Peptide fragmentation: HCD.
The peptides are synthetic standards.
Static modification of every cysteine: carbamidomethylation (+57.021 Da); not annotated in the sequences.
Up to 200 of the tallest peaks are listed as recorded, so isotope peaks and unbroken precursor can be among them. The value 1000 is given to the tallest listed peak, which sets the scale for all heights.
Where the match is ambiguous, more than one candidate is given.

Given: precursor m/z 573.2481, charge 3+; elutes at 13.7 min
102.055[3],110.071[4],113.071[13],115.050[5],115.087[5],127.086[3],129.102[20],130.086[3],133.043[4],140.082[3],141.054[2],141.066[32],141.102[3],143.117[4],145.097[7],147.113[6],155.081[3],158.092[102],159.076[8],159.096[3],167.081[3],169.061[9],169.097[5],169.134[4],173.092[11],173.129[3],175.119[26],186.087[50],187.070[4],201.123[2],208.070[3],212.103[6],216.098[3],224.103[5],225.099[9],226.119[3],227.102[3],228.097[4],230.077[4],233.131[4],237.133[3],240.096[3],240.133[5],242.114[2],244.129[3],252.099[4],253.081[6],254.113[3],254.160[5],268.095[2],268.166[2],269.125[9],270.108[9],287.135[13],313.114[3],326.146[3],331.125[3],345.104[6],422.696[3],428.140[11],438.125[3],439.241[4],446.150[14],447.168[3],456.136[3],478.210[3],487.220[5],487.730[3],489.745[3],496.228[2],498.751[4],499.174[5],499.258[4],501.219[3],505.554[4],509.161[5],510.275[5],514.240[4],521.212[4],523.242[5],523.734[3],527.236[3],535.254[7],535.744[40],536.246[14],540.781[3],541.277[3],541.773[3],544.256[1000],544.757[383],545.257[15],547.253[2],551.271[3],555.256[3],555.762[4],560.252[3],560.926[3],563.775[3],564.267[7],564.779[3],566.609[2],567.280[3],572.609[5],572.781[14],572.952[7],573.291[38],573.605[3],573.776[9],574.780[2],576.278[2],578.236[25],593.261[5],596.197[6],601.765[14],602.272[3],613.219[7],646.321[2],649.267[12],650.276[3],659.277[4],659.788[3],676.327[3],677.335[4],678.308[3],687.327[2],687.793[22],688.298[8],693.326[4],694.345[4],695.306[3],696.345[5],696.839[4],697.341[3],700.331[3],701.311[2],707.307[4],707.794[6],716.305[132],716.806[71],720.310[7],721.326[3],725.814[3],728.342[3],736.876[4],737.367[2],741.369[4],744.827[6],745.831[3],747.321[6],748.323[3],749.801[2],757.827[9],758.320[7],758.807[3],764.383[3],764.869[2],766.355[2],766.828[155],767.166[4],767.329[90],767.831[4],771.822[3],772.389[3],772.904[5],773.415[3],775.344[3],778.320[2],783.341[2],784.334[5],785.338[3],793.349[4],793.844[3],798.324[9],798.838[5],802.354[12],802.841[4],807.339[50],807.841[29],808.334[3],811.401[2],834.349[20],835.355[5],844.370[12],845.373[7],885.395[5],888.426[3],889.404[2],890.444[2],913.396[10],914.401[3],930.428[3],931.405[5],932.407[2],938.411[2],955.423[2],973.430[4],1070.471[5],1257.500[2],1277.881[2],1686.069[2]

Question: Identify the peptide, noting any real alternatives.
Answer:
#1 NATGGDDPRNAAGGCER (prob. 99%)

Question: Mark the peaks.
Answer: 175.119 (y1 +R) | 521.212 (y4 +GCE) | 578.236 (y5 +G) | 649.267 (y6 +A) | 720.310 (y7 +A) | 834.349 (y8 +N) | 544.256 (y10^2 +PR) | 601.765 (y11^2 +D) | 659.277 (y12^2 +D) | 687.793 (y13^2 +G) | 716.305 (y14^2 +G) | 766.828 (y15^2 +T) | 802.354 (y16^2 +A) | 186.087 (b2 +NA) | 287.135 (b3 +T) | 707.794 (b15^2) | 447.168 (y3-NH3) | 973.430 (y9-NH3) | 487.220 (y9-NH3^2) | 1070.471 (y10-NH3) | 535.254 (y10-H2O^2) | 535.744 (y10-NH3^2) | 593.261 (y11-NH3^2) | 707.307 (y14-H2O^2) | 757.827 (y15-H2O^2) | 793.349 (y16-H2O^2) | 169.061 (b2-NH3) | 269.125 (b3-H2O) | 270.108 (b3-NH3) | 326.146 (b4-H2O) | 499.174 (b6-NH3) | 613.219 (b7-H2O) | 158.092 (a2) | 115.050 (GG internal) | 141.066 (TG-H2O internal) | 145.097 (AT-CO internal) | 155.081 (AT-H2O internal) | 159.076 (TG internal) | 173.092 (AT internal) | 216.098 (TGG internal) | 230.077 (GGD internal) | 254.160 (PR internal) | 331.125 (TGGD internal) | 345.104 (GGDD internal) | 439.241 (PRNA internal) | 510.275 (PRNAA internal) | 102.055 (E immonium) | 133.043 (C(cam) immonium) | 159.096 (a2 M+1) | 536.246 (y10-NH3^2 M+1) | 544.757 (y10^2 M+1) | 545.257 (y10^2 M+2) | 602.272 (y11^2 M+1) | 650.276 (y6 M+1) | 688.298 (y13^2 M+1) | 716.806 (y14^2 M+1) | 767.329 (y15^2 M+1) | 767.831 (y15^2 M+2) | 793.844 (y16-H2O^2 M+1) | 835.355 (y8 M+1)

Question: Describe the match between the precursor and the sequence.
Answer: Computed m/z 573.2484, giving -0.5 ppm error.